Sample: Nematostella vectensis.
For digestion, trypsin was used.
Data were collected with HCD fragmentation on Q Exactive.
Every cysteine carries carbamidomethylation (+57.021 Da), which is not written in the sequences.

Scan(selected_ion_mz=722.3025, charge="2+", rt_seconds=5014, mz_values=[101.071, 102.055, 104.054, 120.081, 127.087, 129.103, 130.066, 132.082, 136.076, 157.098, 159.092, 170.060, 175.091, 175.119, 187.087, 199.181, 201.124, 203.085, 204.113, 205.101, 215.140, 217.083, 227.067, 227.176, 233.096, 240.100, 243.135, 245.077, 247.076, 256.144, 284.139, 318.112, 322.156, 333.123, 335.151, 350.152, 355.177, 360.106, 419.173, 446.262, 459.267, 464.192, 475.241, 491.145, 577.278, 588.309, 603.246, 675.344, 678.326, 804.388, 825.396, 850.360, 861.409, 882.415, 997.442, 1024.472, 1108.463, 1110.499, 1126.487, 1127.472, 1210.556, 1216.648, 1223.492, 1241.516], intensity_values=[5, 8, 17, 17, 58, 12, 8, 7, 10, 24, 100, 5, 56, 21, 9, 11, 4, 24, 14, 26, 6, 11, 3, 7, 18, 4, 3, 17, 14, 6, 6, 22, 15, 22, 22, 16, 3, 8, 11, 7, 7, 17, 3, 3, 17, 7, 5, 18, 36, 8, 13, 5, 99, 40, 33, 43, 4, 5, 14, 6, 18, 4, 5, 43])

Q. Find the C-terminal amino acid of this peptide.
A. R = arginine.

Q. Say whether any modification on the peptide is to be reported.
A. No modifications to list.

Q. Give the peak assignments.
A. 175.119 = y(1) | 335.151 = y(2) | 464.192 = y(3) | 577.278 = y(4) | 678.326 = y(5) | 825.396 = y(6) | 882.415 = y(7) | 997.442 = y(8) | 1126.487 = y(9) | 1241.516 = y(10) | 203.085 = b(2) | 318.112 = b(3) | 1223.492 = y(10)-18 | 175.091 = a(2) | 360.106 = internal DED | 491.145 = internal MDED | 102.055 = imm. E | 104.054 = imm. M | 120.081 = imm. F

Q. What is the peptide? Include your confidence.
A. AMDEDGFTLECR (secure)

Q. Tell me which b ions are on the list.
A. b2 and b3.